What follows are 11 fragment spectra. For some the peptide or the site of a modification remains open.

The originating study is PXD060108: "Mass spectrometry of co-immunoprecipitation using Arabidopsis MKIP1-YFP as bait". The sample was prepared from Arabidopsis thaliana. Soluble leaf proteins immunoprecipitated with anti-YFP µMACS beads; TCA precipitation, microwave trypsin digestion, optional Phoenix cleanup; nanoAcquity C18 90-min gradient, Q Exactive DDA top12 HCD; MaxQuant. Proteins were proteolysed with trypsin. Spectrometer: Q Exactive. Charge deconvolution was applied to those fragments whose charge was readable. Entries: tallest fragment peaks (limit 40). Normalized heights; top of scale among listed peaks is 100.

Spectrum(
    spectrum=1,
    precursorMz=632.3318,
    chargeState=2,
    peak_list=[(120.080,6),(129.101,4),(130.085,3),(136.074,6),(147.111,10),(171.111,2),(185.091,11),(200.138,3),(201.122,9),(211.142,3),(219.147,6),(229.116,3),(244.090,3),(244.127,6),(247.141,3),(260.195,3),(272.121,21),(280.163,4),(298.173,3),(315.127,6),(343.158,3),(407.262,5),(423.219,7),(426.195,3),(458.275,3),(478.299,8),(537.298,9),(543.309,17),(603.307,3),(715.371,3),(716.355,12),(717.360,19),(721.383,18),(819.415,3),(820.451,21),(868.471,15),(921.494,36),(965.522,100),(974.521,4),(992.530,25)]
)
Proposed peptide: GDVATVNEAFLK (prob. 99%)
Modified residues: none
Monoisotopic mass: 1262.6507 Da
Intensity explained: 48%
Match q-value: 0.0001
Precursor neutral mass: 1262.649 Da
Order not fixed by the main ion series: G1-V3, N7-E8
Assignments: y1 147.111; y2 260.195; y3 407.262; y4 478.299; y6 721.383; y7 820.451; y8 921.494; y9 992.530; b3 272.121; b4 343.158; y1-H2O 129.101; y1-NH3 130.085; y9-H2O 974.521; y10-H2O 2+ 537.298; b5-H2O 426.195; a3 244.127; internal VA 171.111; internal TV 201.122; internal NE 244.090; internal NEA 315.127; Imm-F 120.080

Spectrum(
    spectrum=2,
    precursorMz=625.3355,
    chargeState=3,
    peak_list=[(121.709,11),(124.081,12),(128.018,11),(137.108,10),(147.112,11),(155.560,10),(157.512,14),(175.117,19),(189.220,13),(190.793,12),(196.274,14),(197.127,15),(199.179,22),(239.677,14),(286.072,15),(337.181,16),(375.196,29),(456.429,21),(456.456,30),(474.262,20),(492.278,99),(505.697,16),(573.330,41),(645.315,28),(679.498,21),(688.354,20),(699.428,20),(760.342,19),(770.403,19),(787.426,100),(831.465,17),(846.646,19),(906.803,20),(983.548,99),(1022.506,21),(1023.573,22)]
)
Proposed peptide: ETLGYVDIPVVDVVNNK (prob. 90%)
Modified residues: none
Monoisotopic mass: 1872.9833 Da
Intensity explained: 56%
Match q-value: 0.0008
Precursor neutral mass: 1872.985 Da
Order not fixed by the main ion series: E1-I8, P9-V10
Assignments: y1 147.112; y3 375.196; y4 474.262; y5 573.330; y6 688.354; y7 787.426; y9 983.548; y9 2+ 492.278; y7-NH3 770.403; b6-H2O 645.315; b7-H2O 760.342; internal PV 197.127

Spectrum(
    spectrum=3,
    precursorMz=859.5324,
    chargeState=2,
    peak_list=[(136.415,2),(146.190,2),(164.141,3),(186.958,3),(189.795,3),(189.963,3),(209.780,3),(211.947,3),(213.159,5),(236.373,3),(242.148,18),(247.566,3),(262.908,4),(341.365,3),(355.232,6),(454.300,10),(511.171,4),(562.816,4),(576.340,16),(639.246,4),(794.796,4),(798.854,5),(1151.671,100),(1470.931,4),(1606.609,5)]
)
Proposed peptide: VLLQLPPLQLGNALTK (prob. 90%)
Modified residues: none
Monoisotopic mass: 1717.0502 Da
Intensity explained: 70%
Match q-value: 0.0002
Precursor neutral mass: 1717.050 Da
Order not fixed by the main ion series: V1-L2, L3-Q4, P6-K16
Assignments: y11 1151.671; y11 2+ 576.340; b2 213.159; b4 454.300; internal LQ 242.148; internal LLQ 355.232

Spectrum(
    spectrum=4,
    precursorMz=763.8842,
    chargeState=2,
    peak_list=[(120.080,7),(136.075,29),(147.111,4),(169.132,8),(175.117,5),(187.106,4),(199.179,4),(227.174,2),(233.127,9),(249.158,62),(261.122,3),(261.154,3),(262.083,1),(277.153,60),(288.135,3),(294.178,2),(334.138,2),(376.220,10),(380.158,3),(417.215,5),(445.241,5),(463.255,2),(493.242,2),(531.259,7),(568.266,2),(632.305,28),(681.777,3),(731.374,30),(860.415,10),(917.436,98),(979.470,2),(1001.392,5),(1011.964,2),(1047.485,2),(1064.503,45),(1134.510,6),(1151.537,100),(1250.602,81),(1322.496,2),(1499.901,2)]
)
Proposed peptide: YIVSFGEVTNNQR (prob. 99%)
Modified residues: none
Monoisotopic mass: 1525.7525 Da
Intensity explained: 91%
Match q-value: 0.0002
Precursor neutral mass: 1525.754 Da
Order not fixed by the main ion series: Y1-I2, N11-Q12
Assignments: y1 175.117; y3 417.215; y4 531.259; y5 632.305; y6 731.374; y7 860.415; y8 917.436; y9 1064.503; y10 1151.537; y11 1250.602; b2 277.153; b3 376.220; b4 463.255; y9-NH3 1047.485; y10-NH3 1134.510; b4-H2O 445.241; a2 249.158; internal VS 187.106; internal FGE 334.138; Imm-F 120.080; Imm-Y 136.075

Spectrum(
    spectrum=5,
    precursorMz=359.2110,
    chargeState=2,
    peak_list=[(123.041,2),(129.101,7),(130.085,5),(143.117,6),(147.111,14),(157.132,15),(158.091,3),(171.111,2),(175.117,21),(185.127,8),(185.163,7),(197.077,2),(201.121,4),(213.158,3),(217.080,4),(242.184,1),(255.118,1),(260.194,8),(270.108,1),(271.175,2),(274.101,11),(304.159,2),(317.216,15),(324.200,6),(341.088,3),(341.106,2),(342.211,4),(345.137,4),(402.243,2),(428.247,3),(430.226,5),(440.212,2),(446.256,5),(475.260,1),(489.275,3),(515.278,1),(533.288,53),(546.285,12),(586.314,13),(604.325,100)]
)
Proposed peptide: IASEGLK (prob. 50%) or LASEGIK (prob. 50%)
The I/L forms fit the peaks equally well.
Precursor neutral mass: 716.407 Da
Assignments under the best match: y1 147.111; y2 260.194; y3 317.216; y4 446.256; y5 533.288; y6 604.325; b2 185.127; y1-H2O 129.101; y1-NH3 130.085; y2-H2O 242.184; y4-H2O 428.247; y5-H2O 515.278; y6-H2O 586.314; b5-H2O 440.212; a2 157.132; internal GL-CO 143.117; internal GL 171.111; internal SE 217.080; internal SEG 274.101; internal ASEG 345.137

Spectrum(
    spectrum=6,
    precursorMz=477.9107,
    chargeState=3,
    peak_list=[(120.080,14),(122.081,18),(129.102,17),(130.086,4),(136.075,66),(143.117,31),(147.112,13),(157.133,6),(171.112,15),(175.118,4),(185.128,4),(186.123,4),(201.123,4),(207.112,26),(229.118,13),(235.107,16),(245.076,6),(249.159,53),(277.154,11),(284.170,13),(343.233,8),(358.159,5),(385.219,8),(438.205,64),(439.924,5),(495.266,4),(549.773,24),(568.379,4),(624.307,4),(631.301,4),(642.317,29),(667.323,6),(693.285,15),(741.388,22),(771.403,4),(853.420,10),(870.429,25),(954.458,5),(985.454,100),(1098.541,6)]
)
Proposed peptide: VAYIDEVEQTHK (prob. 99%)
Modified residues: none
Monoisotopic mass: 1430.7042 Da
Intensity explained: 75%
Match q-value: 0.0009
Precursor neutral mass: 1430.710 Da
Order not fixed by the main ion series: V1-A2, E8-Q9
Assignments: y1 147.112; y2 284.170; y3 385.219; y5 642.317; y6 741.388; y7 870.429; y8 985.454; y9 1098.541; y9 2+ 549.773; y10 2+ 631.301; b2 171.112; y1-H2O 129.102; y1-NH3 130.086; y4-H2O 495.266; y5-H2O 624.307; a2 143.117; internal ID-CO 201.123; internal AY-CO 207.112; internal ID 229.118; internal AY 235.107; internal DE 245.076; internal YI-CO 249.159; internal YI 277.154; internal IDE 358.159; Imm-Y 136.075

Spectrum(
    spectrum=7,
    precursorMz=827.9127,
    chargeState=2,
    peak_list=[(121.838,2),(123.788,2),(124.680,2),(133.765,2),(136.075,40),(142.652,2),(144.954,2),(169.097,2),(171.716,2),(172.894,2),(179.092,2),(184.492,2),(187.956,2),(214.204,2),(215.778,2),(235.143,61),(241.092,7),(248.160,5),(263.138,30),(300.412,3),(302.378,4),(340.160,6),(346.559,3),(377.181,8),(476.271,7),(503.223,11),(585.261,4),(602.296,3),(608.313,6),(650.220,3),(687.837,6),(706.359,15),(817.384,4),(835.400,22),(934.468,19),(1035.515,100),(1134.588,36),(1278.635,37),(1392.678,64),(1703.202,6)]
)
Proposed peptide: YVNGSVTVETEEVTK (prob. 99%)
Modified residues: none
Monoisotopic mass: 1653.8097 Da
Intensity explained: 87%
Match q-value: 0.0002
Precursor neutral mass: 1653.811 Da
Order not fixed by the main ion series: Y1-V2, G4-S5, T10-E11, E12-V13, T14-K15
Assignments: y2 248.160; y4 476.271; y6 706.359; y7 835.400; y8 934.468; y9 1035.515; y10 1134.588; y12 1278.635; y13 1392.678; b2 263.138; b3 377.181; y7-H2O 817.384; y13-H2O 2+ 687.837; b5-H2O 503.223; b6-H2O 602.296; a2 235.143; Imm-Y 136.075

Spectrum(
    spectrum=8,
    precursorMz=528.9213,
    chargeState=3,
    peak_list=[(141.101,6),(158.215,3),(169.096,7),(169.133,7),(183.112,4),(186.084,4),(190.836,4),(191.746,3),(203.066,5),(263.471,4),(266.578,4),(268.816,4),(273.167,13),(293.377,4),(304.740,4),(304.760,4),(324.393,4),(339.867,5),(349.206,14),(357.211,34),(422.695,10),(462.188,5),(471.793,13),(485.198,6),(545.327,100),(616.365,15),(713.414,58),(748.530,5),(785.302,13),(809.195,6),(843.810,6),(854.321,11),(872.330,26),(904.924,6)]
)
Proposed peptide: KHDDSSDSPAPVTTK (prob. 90%)
Modified residues: none
Monoisotopic mass: 1583.7427 Da
Intensity explained: 74%
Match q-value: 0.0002
Precursor neutral mass: 1583.742 Da
Order not fixed by the main ion series: K1-D7, P11-V12, T13-K15
Assignments: y3 349.206; y5 545.327; y5 2+ 273.167; y6 616.365; y7 713.414; y7 2+ 357.211; b7 785.302; b8 872.330; b9 2+ 485.198; b8-H2O 854.321; internal PA-CO 141.101; internal PA 169.096; internal DS 203.066

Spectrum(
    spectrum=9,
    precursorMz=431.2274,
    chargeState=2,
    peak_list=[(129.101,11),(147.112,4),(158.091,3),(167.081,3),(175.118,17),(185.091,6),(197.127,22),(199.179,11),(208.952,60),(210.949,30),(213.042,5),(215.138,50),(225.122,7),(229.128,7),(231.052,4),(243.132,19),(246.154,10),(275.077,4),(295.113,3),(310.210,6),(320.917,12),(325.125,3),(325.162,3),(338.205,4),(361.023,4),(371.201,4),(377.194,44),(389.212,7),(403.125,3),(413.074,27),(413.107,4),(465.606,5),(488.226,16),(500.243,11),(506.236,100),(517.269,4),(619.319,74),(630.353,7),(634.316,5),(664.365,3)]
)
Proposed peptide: ELIEMAR (prob. 98%)
Modified residues: none
Monoisotopic mass: 860.4426 Da
Intensity explained: 56%
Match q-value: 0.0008
Precursor neutral mass: 860.440 Da
Order not fixed by the main ion series: E1-L2
Assignments: y1 175.118; y2 246.154; y3 377.194; y4 506.236; y5 619.319; b2 243.132; y1-NH3 158.091; y2-NH3 229.128; y4-H2O 488.226; b2-H2O 225.122; b3-H2O 338.205; a2 215.138

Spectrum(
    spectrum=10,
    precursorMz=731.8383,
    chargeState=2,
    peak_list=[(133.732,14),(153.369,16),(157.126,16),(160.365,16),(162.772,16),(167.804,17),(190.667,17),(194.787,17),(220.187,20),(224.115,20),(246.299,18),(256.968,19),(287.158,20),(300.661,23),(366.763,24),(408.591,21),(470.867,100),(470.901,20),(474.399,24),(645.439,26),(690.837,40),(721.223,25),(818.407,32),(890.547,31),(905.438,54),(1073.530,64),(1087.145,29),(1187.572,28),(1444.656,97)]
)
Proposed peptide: QM[+15.9949]NPASGGTSGAAAAR (prob. 90%)
Modified residues: oxidation on M2
Monoisotopic mass: 1461.6630 Da
Intensity explained: 21%
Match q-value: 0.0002
Precursor neutral mass: 1461.662 Da
Order not fixed by the main ion series: Q1-M2, P4-A5, G7-R16
Assignments: y10 818.407; y11 905.438; y13 1073.530; y14 1187.572

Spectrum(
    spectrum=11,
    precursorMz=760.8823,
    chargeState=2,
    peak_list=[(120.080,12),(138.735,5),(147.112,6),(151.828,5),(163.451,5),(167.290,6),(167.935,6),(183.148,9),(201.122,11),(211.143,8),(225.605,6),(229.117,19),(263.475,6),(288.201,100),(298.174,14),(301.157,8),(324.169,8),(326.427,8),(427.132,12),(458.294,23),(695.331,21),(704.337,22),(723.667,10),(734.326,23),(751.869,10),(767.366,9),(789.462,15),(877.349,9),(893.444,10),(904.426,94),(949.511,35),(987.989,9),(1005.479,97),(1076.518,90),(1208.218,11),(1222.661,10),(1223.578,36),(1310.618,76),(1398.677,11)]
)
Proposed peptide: LPSFATGITDDDLR (prob. 99%)
Modified residues: none
Monoisotopic mass: 1519.7518 Da
Intensity explained: 73%
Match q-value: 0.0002
Precursor neutral mass: 1519.750 Da
Order not fixed by the main ion series: G7-I8, T9-D12, L13-R14
Assignments: y2 288.201; y6 734.326; y8 904.426; y9 1005.479; y10 1076.518; y11 1223.578; y12 1310.618; y13 2+ 704.337; b2 211.143; b3 298.174; y13-H2O 2+ 695.331; a2 183.148; parent-H2O 2+ 751.869; internal DL-CO 201.122; internal DL 229.117; Imm-F 120.080